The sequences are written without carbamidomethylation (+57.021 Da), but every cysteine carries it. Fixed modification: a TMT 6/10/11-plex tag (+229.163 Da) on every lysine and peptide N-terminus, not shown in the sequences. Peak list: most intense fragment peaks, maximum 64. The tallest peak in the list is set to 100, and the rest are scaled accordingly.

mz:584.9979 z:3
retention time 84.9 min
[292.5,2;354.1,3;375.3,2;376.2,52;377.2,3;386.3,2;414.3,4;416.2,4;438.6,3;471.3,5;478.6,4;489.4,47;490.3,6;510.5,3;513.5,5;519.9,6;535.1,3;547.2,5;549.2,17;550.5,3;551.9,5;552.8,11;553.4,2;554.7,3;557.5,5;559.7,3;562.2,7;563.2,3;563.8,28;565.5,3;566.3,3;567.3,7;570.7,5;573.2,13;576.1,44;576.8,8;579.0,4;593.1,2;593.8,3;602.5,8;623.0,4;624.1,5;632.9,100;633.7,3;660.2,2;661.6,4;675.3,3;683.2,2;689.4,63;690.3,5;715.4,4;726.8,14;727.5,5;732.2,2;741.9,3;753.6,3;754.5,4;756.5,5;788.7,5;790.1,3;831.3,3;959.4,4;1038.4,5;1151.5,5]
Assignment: EMSGSTSELLIK (high)
PTMs: only the fixed ones
Error: -1.5 ppm
Bonds covered: 4 of 11
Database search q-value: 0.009
Protein: E3 ubiquitin-protein ligase RAD18 (RAD18, Q9NS91)
Residues: 140-151
Taxon: Homo sapiens
Annotation: 376.2 = y1; 377.2 = y1 isotope; 471.3 = y2-H2O; 489.4 = y2; 549.2 = a3; 576.1 = b9++; 602.5 = y3; 689.4 = b11++; 715.4 = y4; 1038.4 = b8; 1151.5 = b9

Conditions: The sample material stems from Homo sapiens. The sample: fraction: 2. The protease here was trypsin. Fragmentation by CID; spectra measured on Orbitrap Fusion Lumos. Fragment masses are of low resolution, good to about 0.5 m/z.